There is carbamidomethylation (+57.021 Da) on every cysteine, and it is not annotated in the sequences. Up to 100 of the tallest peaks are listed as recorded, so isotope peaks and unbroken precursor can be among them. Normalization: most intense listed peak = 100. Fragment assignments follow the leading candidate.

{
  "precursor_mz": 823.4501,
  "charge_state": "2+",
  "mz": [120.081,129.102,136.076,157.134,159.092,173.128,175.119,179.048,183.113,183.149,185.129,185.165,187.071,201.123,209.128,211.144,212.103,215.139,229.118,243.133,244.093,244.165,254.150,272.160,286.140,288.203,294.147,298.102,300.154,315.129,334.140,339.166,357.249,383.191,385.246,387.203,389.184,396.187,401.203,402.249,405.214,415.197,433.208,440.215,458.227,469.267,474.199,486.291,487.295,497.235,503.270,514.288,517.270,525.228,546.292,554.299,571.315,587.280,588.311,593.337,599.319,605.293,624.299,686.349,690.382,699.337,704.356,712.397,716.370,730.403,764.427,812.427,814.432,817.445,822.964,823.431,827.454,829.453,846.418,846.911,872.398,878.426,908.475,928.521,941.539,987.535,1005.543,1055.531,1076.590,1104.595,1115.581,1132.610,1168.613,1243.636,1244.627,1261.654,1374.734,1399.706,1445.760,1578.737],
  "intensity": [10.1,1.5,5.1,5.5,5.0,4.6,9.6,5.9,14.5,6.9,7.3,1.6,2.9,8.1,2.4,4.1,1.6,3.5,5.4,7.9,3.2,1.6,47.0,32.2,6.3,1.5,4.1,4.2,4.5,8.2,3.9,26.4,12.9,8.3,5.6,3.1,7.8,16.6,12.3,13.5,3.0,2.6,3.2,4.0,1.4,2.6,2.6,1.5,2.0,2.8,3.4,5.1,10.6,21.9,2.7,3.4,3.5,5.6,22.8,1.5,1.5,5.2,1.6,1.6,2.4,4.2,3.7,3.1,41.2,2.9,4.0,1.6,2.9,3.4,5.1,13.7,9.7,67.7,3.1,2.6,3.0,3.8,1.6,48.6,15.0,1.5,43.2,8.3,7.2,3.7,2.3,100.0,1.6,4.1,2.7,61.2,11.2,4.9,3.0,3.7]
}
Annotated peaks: 120.081 immonium F, 157.134 int AL-CO, 173.128 a2, 175.119 y1, 183.113 b2-H2O, 185.129 int AL, 187.071 int EG, 201.123 b2, 215.139 int LE-CO, 243.133 int LE, 244.165 a3, 254.150 b3-H2O, 272.160 b3, 288.203 y2, 300.154 int LEG, 315.129 int QAD, 334.140 int EGF, 357.249 a4, 385.246 b4, 401.203 int SALE, 402.249 y3, 433.208 int EGFV, 486.291 a5, 514.288 b5, 517.270 y4, 571.315 b6, 588.311 y5, 699.337 y6-NH3, 716.370 y6, 812.427 y7-NH3, 817.445 b8, 829.453 y7, 928.521 y8, 1115.581 y10-NH3, 1132.610 y10, 1243.636 y11-H2O, 1261.654 y11, 1374.734 y12
Shortlist:
#1 LSALEGFVLQADNLR (0.99)
Modifications: none; Molecular formula: C73H120N20O23; Share of listed intensity explained: 64%; Cleavages seen: 13 of 14

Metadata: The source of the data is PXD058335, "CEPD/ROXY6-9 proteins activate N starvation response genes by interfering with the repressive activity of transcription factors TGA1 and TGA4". Taxon: Arabidopsis thaliana. The sample: strain: Col-0; material: root; treatment: biotin 150 µM, 1 h; extract: streptavidin pull-down of biotinylated proteins. The sample was digested using trypsin. Instrument for these spectra: Q Exactive HF. These are deconvoluted peaks, so an ion of higher charge, the precursor included, can appear at its 1+ m/z.